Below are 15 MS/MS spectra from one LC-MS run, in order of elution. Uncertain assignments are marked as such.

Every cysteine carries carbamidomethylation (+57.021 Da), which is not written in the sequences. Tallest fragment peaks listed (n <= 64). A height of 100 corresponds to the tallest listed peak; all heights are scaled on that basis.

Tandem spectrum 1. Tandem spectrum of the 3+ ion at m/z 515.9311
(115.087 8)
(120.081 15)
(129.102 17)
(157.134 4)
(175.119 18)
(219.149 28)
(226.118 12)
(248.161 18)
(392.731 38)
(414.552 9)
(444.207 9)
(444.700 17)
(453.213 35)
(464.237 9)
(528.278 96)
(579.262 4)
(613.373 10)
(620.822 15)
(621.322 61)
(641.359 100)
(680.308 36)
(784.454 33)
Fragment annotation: 129.102 [y1-H2O]; 226.118 [PQ internal]; 248.161 [y2]; 444.207 [y8-H2O^2]; 444.700 [y8-NH3^2]; 453.213 [y8^2]; 464.237 [y4]; 528.278 [b4]; 579.262 [y5]; 641.359 [b5]; 680.308 [y6]
Peptide matches:
- LREEIPQTN[Deamidated]SETK, very strong
Chemical formula: C64H108N18O26 | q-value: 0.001 | Protein match: DNA-directed RNA polymerase subunit beta' (rpoC, Q88QP1) | Protein's organism: Pseudomonas putida

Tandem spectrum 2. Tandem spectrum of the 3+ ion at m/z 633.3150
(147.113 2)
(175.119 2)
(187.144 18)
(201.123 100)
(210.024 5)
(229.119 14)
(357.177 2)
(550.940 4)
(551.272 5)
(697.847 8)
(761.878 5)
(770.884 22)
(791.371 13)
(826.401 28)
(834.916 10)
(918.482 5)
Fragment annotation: 147.113 [y1]; 201.123 [a2]; 229.119 [b2]; 357.177 [b3]; 697.847 [y12-NH3^2]; 761.878 [y13-H2O^2]; 770.884 [y13^2]; 826.401 [y14-NH3^2]; 834.916 [y14^2]; 918.482 [y8]
Peptide matches:
- DLQEQVEHSEIENAKK via the M+1 peak, strong
Chemical formula: C79H129N23O31 | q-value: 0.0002 | Protein match: Uncharacterized protein (PP_1961, Q88LH1) | Protein's organism: Pseudomonas putida

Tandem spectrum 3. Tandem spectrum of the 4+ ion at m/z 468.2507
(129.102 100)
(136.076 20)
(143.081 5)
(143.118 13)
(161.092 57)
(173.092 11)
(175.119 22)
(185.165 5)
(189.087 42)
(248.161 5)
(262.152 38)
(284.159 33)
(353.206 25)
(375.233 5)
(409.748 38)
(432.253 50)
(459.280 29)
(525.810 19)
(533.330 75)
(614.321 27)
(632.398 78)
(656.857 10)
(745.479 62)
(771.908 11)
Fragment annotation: 175.119 [y1]; 262.152 [y2]; 353.206 [b7^2]; 375.233 [y3]; 409.748 [b8^2]; 432.253 [y4]; 459.280 [b9^2]
Peptide matches:
- KGITAPHLVMEN[Deamidated]GSGLSR via the M+2 peak, moderate
- KGITAPHLVMENGSGLSR via the M+3 peak, very weak
Deamidation and a 13C precursor both add about 1 Da.
Protein match: D-alanyl-D-alanine carboxypeptidase (dacB, Q88L37) | Protein's organism: Pseudomonas putida

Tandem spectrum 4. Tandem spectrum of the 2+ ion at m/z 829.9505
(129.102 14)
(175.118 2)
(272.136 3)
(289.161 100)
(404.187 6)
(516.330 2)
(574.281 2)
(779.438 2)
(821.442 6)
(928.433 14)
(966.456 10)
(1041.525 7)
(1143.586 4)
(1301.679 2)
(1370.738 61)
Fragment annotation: 175.118 [y1]; 272.136 [y2-NH3]; 289.161 [y2]; 404.187 [y3]; 516.330 [b4]; 821.442 [prec-NH3^2]; 1370.738 [b13]
Peptide matches:
- VFLRPGTGNISIN[Deamidated]NR, strong
Chemical formula: C72H119N23O22 | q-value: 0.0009 | Protein match: Small ribosomal subunit protein uS9 (rpsI, Q88N96) | Protein's organism: Pseudomonas putida

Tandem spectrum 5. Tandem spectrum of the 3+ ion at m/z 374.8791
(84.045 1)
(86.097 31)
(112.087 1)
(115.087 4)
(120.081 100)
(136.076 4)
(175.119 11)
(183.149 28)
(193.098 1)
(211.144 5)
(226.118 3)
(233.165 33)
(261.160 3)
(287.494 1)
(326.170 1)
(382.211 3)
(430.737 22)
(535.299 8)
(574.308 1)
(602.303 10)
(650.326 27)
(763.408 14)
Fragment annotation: 86.097 [L/I immonium]; 112.087 [R-NH3 immonium]; 120.081 [F immonium]; 175.119 [y1]; 183.149 [LP-CO internal]; 211.144 [LP internal]; 233.165 [a2]; 261.160 [b2]; 287.494 [y7^3]; 326.170 [PLD internal]; 382.211 [y6^2]; 430.737 [y7^2]; 535.299 [y4]; 650.326 [y5]; 763.408 [y6]
Peptide matches:
- FLPLDMTKR via the M+2 peak, very strong
Chemical formula: C51H85N13O13S | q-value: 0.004 | Protein match: Outer membrane protein assembly factor BamD (bamD, Q88Q73) | Protein's organism: Pseudomonas putida

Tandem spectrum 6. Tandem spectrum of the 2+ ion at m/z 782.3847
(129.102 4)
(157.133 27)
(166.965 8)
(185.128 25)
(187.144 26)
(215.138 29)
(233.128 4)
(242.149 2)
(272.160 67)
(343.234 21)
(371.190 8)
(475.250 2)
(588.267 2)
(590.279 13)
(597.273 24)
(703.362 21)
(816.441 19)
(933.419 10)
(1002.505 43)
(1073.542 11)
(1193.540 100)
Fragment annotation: 157.133 [IA-CO internal]; 185.128 [IA internal]; 187.144 [a2]; 215.138 [b2]; 242.149 [IAG internal]; 272.160 [b3]; 588.267 [y11-H2O^2]; 597.273 [y11^2]; 933.419 [y9]; 1193.540 [y11]
Peptide matches:
- TLGVPYTDDDIAGAR, strong
Chemical formula: C67H106N18O25

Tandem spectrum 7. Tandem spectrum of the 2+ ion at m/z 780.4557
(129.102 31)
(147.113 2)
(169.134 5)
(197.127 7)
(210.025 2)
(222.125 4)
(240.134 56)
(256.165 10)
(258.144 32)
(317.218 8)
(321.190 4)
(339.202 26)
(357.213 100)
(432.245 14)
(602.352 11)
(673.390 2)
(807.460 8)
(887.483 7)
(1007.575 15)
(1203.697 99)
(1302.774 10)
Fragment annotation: 129.102 [y1-H2O]; 147.113 [y1]; 169.134 [VP-CO internal]; 197.127 [VP internal]; 240.134 [b2-H2O]; 258.144 [b2]; 317.218 [y3]; 339.202 [b3-H2O]; 357.213 [b3]; 432.245 [y4]; 602.352 [y11^2]; 673.390 [PVSIYL internal]; 807.460 [y7]; 1007.575 [y9]; 1203.697 [y11]; 1302.774 [y12]
Peptide matches:
- EKVPVSIYLVN[Deamidated]GIK, very strong
Chemical formula: C73H122N16O21 | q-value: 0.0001 | Protein match: RNA-binding protein Hfq (hfq, Q88DD3) | Protein's organism: Pseudomonas putida

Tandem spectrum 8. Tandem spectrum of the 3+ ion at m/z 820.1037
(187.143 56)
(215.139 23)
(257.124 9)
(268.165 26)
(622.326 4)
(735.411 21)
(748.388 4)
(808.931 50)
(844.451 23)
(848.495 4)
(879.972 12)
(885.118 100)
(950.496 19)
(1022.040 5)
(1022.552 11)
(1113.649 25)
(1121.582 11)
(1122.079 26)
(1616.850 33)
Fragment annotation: 187.143 [a2]; 215.139 [b2]; 622.326 [y5]; 735.411 [y6]; 848.495 [y7]; 950.496 [y17^2]; 1121.582 [y20^2]; 1122.079 [y20^2 M+1]
Peptide matches:
- TLNDLTEEDKALAGHILFTAQR via the M+2 peak, weak

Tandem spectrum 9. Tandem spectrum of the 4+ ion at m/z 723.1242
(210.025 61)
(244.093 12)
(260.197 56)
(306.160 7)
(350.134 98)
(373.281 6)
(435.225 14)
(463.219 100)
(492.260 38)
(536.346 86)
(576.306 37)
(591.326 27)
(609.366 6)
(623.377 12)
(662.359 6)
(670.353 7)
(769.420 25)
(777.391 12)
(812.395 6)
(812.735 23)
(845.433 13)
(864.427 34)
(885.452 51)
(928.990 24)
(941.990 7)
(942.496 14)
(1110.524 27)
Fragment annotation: 492.260 [y4]; 591.326 [y5]; 662.359 [y6]; 670.353 [b6]; 769.420 [b7]; 777.391 [y7]; 864.427 [y8]; 885.452 [b16^2]; 941.990 [b17^2]; 942.496 [y10-CH4SO]
Peptide matches:
- IERAEAVADDETLDKLIAASDAVM[Oxidation]VAR via the M+1 peak, strong
Chemical formula: C121H206N34O45S | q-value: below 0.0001 | Protein match: Pyruvate kinase (pykA, Q88N54) | Protein's organism: Pseudomonas putida

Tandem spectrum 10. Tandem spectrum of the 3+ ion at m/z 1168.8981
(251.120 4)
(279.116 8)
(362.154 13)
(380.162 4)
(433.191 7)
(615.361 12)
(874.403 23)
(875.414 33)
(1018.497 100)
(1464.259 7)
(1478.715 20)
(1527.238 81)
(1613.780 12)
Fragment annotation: 251.120 [a2]; 279.116 [b2]; 362.154 [b3-H2O]; 380.162 [b3]; 433.191 [b4-H2O]; 615.361 [y5]; 874.403 [b8]; 875.414 [b8 M+1]; 1478.715 [y25^2]; 1527.238 [y26^2]
Peptide matches:
- FMTAPPQTYYEMLEERLPGHGEPVDQLQAR via the M+1 peak, weak

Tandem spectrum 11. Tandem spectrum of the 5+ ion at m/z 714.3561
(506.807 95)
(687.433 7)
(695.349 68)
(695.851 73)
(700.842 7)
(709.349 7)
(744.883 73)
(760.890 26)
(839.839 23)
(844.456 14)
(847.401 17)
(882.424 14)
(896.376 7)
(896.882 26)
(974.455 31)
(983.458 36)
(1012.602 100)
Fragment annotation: 695.349 [y12^2]; 695.851 [y12^2 M+1]; 744.883 [y13^2]; 760.890 [b14^2]; 882.424 [b17^2]; 974.455 [b27^3]; 983.458 [b19^2]
Peptide matches:
- ADRADLVATLHDLEAGDDSIVFETHTQEVLASK via the M+1 peak, weak

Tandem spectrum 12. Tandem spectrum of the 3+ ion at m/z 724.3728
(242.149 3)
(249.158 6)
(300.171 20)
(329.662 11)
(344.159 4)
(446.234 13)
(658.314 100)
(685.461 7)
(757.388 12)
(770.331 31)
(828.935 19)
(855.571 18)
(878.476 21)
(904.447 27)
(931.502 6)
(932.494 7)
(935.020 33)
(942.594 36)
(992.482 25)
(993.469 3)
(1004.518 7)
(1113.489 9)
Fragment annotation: 242.149 [IQ internal]; 249.158 [a2]; 329.662 [y7^2]; 446.234 [y5]; 658.314 [y7]; 757.388 [y8]; 904.447 [y9]; 1004.518 [b9]
Peptide matches:
- YIQTVWGVGYVFVPDGNAGK via the M+1 peak, strong
Chemical formula: C103H148N24O28 | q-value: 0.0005 | Protein match: DNA-binding dual transcriptional regulator OmpR (ompR, Q88R87) | Protein's organism: Pseudomonas putida

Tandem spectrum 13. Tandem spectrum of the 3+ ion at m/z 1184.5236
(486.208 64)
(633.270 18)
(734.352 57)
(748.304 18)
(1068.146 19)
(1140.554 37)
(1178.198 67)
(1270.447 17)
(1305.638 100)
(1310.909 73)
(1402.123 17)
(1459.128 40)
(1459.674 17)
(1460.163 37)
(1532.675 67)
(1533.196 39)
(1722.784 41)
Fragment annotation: 486.208 [b5]; 633.270 [b6]; 734.352 [y6]; 748.304 [b7]; 1140.554 [y19^2]; 1178.198 [prec-NH3^3]; 1270.447 [b11]; 1305.638 [y11]; 1459.128 [y24^2]; 1532.675 [y25^2]; 1722.784 [y14]
Peptide matches:
- SGGFHFDYDEDSGKWVCEKSEELLGEMLER via the M+2 peak, weak

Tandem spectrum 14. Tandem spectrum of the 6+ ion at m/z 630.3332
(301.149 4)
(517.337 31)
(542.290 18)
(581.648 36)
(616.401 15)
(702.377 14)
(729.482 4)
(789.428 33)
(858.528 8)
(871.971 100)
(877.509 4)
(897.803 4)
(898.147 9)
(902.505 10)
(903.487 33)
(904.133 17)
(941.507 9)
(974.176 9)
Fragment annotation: 301.149 [b3]; 542.290 [b5]; 581.648 [y14^3]; 702.377 [y11^2]; 871.971 [y14^2]
Peptide matches:
- NSVQLIMASNDRFIMNVVPLEHWIVLHREEGK via the M+2 peak, weak

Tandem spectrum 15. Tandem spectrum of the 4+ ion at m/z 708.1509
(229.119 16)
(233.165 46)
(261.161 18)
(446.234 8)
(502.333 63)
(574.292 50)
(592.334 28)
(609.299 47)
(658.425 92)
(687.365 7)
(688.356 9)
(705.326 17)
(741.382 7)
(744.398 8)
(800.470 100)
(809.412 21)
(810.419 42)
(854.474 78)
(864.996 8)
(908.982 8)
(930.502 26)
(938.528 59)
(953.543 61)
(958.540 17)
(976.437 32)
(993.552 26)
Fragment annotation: 229.119 [DL internal]; 502.333 [y4]; 658.425 [y6]; 741.382 [b7]; 800.470 [y15^2]; 854.474 [b8]; 864.996 [y16^2]; 938.528 [y17^2]; 953.543 [b9]; 993.552 [b18^2]
Peptide matches:
- VGERDLALVFEPGRYIVANAGVLLTR via the M+1 peak, strong
Chemical formula: C128H210N36O36 | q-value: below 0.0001 | Protein match: Diaminopimelate decarboxylase (lysA-II, Q88CF4) | Protein's organism: Pseudomonas putida

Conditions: The sample material stems from Pseudomonas putida KT2440. Conditions of this sample: strain: PaW85 (KT2440 isogenic); material: whole cells; genotype: truA deletion; medium: M9 glucose + casamino acids; time: mid-log phase. For digestion, trypsin was used. Data were collected on LTQ Orbitrap XL.